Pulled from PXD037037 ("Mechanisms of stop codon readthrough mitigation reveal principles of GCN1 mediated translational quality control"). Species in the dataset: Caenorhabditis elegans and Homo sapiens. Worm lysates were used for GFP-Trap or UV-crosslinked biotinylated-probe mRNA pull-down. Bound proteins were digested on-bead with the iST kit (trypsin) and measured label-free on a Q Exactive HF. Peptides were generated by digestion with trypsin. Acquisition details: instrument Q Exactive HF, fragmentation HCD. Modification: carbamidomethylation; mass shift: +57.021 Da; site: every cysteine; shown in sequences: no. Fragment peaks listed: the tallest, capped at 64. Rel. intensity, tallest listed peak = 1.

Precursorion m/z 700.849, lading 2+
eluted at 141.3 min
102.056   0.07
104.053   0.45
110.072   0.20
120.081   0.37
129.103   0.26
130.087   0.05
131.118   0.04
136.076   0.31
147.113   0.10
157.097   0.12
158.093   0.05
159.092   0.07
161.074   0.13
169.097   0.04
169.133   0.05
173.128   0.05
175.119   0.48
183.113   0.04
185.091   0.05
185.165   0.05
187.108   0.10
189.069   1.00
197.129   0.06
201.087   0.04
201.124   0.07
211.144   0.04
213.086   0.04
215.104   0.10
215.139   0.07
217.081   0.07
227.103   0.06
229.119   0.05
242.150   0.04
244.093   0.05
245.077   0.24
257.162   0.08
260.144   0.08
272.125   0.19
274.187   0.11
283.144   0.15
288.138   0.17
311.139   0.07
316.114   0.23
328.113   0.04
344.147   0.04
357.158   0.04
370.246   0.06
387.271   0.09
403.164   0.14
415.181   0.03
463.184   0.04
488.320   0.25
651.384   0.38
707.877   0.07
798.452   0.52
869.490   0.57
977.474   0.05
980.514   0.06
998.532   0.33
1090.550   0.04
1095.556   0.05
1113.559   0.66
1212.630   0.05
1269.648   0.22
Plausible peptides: {"MGVDEAFYTLVR": "99%"}
Modifications: none
Formula: C63H97N15O19S
Theoretical neutral mass: 1399.6806 Da
Bond coverage: 11 of 11
Protein's organism: Caenorhabditis elegans
Peak identities: y1 at 175.12; y2 at 274.19; y3 at 387.27; y4 at 488.32; y5 at 651.38; y6 at 798.45; y7 at 869.49; y8 at 998.53; y9 at 1113.56; y10 at 1212.63; y11 at 1269.65; b2 at 189.07; b3 at 288.14; b4 at 403.16; y1-NH3 at 158.09; y2-NH3 at 257.16; y3-NH3 at 370.25; y8-H2O at 980.51; y9-H2O at 1095.56; a2 at 161.07; a3 at 260.14; int GV-CO at 129.10; int GV at 157.10; int VD-CO at 187.11; int TL-H2O at 197.13; int EA at 201.09; int VD at 215.10; int TL at 215.14; int DE-CO at 217.08; int DE at 245.08; int GVD at 272.13; int FY-CO at 283.14; int FY at 311.14; int DEA at 316.11; int VDE at 344.15; int VDEA at 415.18; int DEAF at 463.18; E immonium at 102.06; M immonium at 104.05; F immonium at 120.08; Y immonium at 136.08